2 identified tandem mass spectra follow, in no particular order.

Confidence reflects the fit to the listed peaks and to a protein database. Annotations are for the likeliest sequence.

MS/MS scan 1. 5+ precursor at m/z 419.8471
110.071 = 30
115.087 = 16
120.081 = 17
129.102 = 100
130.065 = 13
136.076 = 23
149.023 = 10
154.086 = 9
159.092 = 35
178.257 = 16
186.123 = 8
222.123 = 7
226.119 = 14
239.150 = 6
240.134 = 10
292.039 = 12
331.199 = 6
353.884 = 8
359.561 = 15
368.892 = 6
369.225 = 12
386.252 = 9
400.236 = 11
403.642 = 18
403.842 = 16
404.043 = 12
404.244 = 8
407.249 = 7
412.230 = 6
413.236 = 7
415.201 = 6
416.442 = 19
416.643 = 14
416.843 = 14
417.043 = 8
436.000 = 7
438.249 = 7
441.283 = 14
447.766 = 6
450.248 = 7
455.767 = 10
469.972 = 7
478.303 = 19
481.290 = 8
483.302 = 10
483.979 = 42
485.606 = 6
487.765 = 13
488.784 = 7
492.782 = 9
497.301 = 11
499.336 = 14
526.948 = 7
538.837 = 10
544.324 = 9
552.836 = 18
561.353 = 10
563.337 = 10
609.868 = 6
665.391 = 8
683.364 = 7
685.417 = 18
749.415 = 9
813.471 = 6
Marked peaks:
y3 +RM[Oxidation]K: 450.248
y4 +I: 563.337
y5 +W: 749.415
y7²⁺ +PQ: 487.765
y11³⁺: 485.606
b2²⁺ +KK: 129.102
b9²⁺: 561.353
b10²⁺ +P: 609.868
y3-CH4SO: 386.252
y4-CH4SO: 499.336
y5-CH4SO: 685.417
y6-CH4SO: 813.471
y7-CH4SO²⁺: 455.767
b6-H2O²⁺: 369.225
b7-NH3²⁺: 447.766
b9-NH3²⁺: 552.836
b11-NH3²⁺: 665.391
prec-NH3⁵⁺: 416.442
NRPI internal: 481.290
imm W: 159.092
prec-NH3⁵⁺ isotope: 416.643
prec-NH3⁵⁺ 2nd isotope: 416.843
prec-NH3⁵⁺ 3rd isotope: 417.043
Best match: KKQKQNRPIPQWIRM[Oxidation]K
Confidence: 0.90
Molecular formula: C93H159N31O22S
Precursor neutral mass: 2094.199 Da

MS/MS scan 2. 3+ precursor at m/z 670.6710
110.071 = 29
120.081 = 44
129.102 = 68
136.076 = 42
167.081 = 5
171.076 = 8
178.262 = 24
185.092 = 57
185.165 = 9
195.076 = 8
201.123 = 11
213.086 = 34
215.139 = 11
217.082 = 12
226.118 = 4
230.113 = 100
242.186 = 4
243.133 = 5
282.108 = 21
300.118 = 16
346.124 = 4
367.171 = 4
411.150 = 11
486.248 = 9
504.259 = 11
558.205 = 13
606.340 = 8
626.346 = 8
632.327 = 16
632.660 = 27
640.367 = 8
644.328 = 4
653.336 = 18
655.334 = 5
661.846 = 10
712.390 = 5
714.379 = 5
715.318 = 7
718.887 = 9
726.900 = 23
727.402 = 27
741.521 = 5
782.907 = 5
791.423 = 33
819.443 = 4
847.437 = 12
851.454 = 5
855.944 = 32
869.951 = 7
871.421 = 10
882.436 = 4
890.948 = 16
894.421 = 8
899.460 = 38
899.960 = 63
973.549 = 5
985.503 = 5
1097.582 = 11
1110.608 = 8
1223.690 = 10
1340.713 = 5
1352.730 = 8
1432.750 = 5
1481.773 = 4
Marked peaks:
y2 +PN: 230.113
y3 +H: 367.171
y6 +YGQ: 715.318
y7 +R: 871.421
y9 +LL: 1097.582
y12²⁺ +IEI: 726.900
y13²⁺ +E: 791.423
y14²⁺ +E: 855.944
y15²⁺ +S: 899.460
y16³⁺ +P: 632.327
b2 +DP: 213.086
b3 +S: 300.118
b5 +EE: 558.205
b15²⁺: 890.948
y11-NH3²⁺: 661.846
y13-NH3²⁺: 782.907
y14-NH3²⁺: 847.437
b2-H2O: 195.076
b3-H2O: 282.108
b4-H2O: 411.150
b15-NH3²⁺: 882.436
a2: 185.092
EI-CO internal: 215.139
SE internal: 217.082
EI internal: 243.133
SEE internal: 346.124
imm H: 110.071
imm Y: 136.076
y16³⁺ isotope: 632.660
y12²⁺ isotope: 727.402
y15²⁺ isotope: 899.960
Best match: DPSEEIEILLRYGQHPN
Confidence: 0.99
Molecular formula: C88H136N24O30
Precursor neutral mass: 2008.991 Da

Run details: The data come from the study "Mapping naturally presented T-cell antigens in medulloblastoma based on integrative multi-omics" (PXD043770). Species of origin: Homo sapiens. The peptides under study were measured in the absence of a protease digestion step. Instrument: Orbitrap Fusion Lumos, HCD.